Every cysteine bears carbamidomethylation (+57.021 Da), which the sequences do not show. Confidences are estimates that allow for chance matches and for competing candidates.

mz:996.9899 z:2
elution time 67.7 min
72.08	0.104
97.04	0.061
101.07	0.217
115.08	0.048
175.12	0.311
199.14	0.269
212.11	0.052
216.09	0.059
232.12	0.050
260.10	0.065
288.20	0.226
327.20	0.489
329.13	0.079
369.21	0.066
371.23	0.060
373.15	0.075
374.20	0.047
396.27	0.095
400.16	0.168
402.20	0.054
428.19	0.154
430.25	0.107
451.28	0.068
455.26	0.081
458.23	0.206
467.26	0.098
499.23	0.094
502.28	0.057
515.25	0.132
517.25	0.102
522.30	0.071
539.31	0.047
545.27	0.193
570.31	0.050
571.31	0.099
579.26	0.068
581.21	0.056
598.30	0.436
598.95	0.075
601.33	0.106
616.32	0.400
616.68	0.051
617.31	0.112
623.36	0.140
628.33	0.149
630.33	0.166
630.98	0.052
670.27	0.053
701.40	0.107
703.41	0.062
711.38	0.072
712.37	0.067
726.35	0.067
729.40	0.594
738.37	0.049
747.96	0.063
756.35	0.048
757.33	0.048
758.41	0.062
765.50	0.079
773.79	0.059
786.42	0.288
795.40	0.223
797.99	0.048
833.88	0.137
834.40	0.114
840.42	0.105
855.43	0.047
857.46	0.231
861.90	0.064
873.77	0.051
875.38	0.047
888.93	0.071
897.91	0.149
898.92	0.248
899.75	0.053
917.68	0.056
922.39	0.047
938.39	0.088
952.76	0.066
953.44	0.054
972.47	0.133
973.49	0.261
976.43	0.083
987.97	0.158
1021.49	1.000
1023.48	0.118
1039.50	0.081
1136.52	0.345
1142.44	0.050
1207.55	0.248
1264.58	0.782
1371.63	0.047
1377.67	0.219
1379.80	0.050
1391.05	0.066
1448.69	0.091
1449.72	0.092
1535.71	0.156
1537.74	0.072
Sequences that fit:
  VVQMSALGADPEGDTAYIR	99%
Chemical formula: C85H137N23O30S
Calculated mass: 1991.9622 Da
Precursor error: +1.5 ppm
Bonds covered: 15 of 18
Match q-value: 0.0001
Protein: Complex I NDUFA9 subunit family protein (HFX_2262, I3R6U0)
Species: Haloferax mediterranei
Neutral mass: 1991.965 Da
Order not fixed by the main ion series: P11-E12, A16-Y17
Interpreted peaks: immonium V (72.08), immonium Q (101.07), y1 (175.12), b2 (199.14), QM internal (260.10), y2 (288.20), b3 (327.20), a4 (430.25), b4 (458.23), y4 (522.30), b5 (545.27), b6-H2O (598.30), b6 (616.32), y5 (623.36), a7 (701.40), b7-H2O (711.38), b7-NH3 (712.37), b7 (729.40), y6 (738.37), b8 (786.42), y7 (795.40), y16 2+ (833.88), b9-NH3 (840.42), b9 (857.46), y17-H2O 2+ (888.93), y17 2+ (897.91), b10 (972.47), p-H2O 2+ (987.97), y9 (1021.49), y10 (1136.52), y11 (1207.55), y12 (1264.58), y13 (1377.67), y14 (1448.69), y15 (1535.71)

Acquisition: The sample material stems from Haloferax mediterranei ATCC 33500. Proteins were digested with trypsin. Fragment ions were generated by CID.